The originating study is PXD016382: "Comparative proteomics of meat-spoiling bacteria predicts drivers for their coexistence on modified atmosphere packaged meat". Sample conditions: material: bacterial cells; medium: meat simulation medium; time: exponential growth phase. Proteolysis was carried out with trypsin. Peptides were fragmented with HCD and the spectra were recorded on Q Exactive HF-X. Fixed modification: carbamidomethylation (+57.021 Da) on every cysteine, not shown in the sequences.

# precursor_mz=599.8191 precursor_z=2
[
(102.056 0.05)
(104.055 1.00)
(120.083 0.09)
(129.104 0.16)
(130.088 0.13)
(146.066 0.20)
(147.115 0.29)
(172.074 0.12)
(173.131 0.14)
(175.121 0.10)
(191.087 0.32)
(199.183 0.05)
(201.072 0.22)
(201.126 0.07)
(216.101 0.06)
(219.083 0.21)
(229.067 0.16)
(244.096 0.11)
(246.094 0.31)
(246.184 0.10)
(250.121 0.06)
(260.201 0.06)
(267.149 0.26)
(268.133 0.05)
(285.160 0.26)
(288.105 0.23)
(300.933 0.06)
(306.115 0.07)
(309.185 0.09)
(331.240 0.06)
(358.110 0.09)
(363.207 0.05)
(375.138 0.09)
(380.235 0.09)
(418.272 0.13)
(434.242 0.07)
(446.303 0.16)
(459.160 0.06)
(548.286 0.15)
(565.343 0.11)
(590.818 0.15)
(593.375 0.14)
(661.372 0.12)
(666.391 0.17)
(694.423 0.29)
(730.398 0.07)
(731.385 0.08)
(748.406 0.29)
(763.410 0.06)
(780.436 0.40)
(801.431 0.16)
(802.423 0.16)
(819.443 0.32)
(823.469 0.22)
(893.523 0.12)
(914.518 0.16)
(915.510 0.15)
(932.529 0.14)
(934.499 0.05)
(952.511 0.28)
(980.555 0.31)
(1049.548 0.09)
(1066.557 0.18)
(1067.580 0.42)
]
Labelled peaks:
M immonium	104.055
F immonium	120.083
y1-H2O	129.104
y1-NH3	130.088
y1	147.115
internal-SL-CO	173.131
a2	191.087
b2-H2O	201.072
internal-SL	201.126
internal-NT	216.101
b2	219.083
y2	260.201
b3-H2O	288.105
b3	306.115
y3	331.240
y4	418.272
y5	565.343
precursor-H2O 2+	590.818
y6	666.391
y7-NH3	763.410
y7	780.436
y8	893.523
y9	980.555
y10	1067.580
Candidates, best first:
* MSSLNTFSAIK, probability 0.99
Elemental formula: C52H87N13O17S; Calculated mass: 1197.6064 Da; Share of listed intensity explained: 47%; Backbone bonds with an ion: 10 of 10; Protein: Alpha-acetolactate decarboxylase (budA, A0A7Z8CWG5); Position in protein: 106-116; Taxon: Carnobacterium divergens; Observed mass: 1197.624 Da
Likely also present: MNEETFSLVK (2+, m/z 599.30): b2 246.094, y2 246.184, b3 375.138, y4 446.303, y5 593.375, y6 694.423, y7 823.469, y8 952.511, y9 1066.557